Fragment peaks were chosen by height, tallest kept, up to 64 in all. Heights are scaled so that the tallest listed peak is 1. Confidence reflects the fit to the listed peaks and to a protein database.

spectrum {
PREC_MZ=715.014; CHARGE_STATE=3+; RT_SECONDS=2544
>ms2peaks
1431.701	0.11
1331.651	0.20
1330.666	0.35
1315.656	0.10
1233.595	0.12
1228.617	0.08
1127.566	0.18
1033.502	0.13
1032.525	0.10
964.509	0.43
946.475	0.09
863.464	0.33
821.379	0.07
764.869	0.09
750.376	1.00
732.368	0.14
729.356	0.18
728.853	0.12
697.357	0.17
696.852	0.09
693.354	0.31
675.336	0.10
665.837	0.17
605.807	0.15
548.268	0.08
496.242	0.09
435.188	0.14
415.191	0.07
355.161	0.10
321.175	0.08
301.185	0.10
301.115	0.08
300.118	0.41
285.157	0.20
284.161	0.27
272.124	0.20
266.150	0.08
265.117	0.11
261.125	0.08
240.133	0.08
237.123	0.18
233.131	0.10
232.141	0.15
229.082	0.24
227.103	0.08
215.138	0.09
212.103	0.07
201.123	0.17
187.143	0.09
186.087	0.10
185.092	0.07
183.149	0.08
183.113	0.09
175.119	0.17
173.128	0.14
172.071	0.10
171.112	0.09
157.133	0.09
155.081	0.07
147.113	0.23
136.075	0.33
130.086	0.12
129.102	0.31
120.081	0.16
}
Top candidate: [Acetyl]-ADAVNAQTPSLSEQYHLEK [high, 90%]
Modified residues: acetylation on the N-terminus | Theoretical neutral mass: 2142.0229 Da | Explained intensity: 30% | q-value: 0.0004 | Measured neutral mass: 2142.020 Da | Order not fixed by the main ion series: A1-D2, V4-Q7, S10-L11, E13-E18
Fragment assignments: 129.102 -> y1-H2O+; 130.086 -> y1-NH3+; 136.075 -> immonium Y; 147.113 -> y1+; 229.082 -> b2+; 272.124 -> a3+; 285.157 -> internal AVN; 300.118 -> b3+; 415.191 -> internal NAQT; 665.837 -> y11++; 946.475 -> y7+; 1033.502 -> y8+; 1233.595 -> y10+; 1330.666 -> y11+; 1431.701 -> y12+

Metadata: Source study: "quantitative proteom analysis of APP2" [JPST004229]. The sample derives from Arabidopsis thaliana. Peptides were produced with trypsin as the protease. Precursors were fragmented using HCD; instrument: Orbitrap Exploris 480.